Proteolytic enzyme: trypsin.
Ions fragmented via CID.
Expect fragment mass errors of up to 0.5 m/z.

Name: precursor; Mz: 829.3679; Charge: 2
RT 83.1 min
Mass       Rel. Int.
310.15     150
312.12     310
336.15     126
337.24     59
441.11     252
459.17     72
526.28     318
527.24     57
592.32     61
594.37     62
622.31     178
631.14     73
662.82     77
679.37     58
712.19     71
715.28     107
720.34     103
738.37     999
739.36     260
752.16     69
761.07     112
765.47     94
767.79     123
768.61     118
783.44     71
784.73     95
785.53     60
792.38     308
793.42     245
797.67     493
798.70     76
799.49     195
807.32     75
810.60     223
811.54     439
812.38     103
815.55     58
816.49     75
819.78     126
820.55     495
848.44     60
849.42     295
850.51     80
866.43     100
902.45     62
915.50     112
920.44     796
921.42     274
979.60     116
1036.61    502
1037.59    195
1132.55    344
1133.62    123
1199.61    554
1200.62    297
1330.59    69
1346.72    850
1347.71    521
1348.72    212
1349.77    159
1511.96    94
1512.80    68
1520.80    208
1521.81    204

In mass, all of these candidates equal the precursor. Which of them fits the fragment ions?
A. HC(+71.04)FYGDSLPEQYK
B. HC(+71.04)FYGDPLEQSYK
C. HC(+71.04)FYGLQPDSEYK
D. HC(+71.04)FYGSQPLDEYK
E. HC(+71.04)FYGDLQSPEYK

Choose C, HC(+71.04)FYGLQPDSEYK. Counting the matched b and y ions gives 14 for A, 16 for B, 19 for C, 13 for D and 13 for E.

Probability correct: 90%
Identified fragments: 738.37: y6 | 1346.72: y11 | 920.44: b7 | 1199.61: y10 | 1347.71: y11 isotope | 1036.61: y9 | 820.55: prec-H2O++ | 1132.55: b9 | 526.28: y4 | 312.12: b2 | 792.38: b6 | 1200.62: y10 isotope | 849.42: y7-NH3 | 921.42: b7 isotope | 739.36: y6 isotope | 441.11: b3-H2O | 1520.80: y12 | 1521.81: y12 isotope | 1037.59: y9 isotope | 622.31: b4 | 310.15: y2 | 1133.62: b9 isotope | 979.60: y8 | 761.07: y12++ | 720.34: y6-H2O | 866.43: y7 | 850.51: y7-NH3 isotope | 459.17: b3 | 1330.59: b11-H2O | 594.37: a4 | 902.45: b7-H2O | 848.44: y7-H2O | 679.37: b5 | 527.24: y4 isotope